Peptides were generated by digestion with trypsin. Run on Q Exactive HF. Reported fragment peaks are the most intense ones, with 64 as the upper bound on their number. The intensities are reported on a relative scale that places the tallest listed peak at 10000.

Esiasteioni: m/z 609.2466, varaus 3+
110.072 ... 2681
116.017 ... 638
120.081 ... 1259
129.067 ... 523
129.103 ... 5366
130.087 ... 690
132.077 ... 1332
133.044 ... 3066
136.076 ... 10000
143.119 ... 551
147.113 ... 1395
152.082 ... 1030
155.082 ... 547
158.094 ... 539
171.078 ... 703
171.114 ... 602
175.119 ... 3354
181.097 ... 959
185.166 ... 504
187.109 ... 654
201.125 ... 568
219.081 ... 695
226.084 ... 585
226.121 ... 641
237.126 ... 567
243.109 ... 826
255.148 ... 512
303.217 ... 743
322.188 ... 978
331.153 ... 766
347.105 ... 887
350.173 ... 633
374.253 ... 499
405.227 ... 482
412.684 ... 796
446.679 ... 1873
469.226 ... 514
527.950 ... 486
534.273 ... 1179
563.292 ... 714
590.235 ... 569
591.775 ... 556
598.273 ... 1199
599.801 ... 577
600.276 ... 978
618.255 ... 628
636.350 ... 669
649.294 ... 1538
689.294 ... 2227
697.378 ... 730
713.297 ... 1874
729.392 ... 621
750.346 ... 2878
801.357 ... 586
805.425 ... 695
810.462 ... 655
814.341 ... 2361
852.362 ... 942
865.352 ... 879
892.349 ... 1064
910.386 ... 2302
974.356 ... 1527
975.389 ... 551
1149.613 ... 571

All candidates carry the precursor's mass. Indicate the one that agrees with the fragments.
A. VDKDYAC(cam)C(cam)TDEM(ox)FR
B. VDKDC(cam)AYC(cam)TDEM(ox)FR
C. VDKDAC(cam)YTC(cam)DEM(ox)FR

B
In terms of matched b and y ions, the counts are 8 for A, 10 for B and 8 for C.

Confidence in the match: very high
Ions assigned:
immonium F: 120.08
immonium C(cam): 133.04
immonium Y: 136.08
y1-NH3: 158.09
y1: 175.12
a2: 187.11
y2: 322.19
internal-DC(cam)A: 347.11
y3-CH4SO: 405.23
y3: 469.23
y4: 598.27
b5: 618.26
y5-CH4SO: 649.29
b6: 689.29
y5: 713.30
y6-CH4SO: 750.35
y6: 814.34
b7: 852.36
y7: 974.36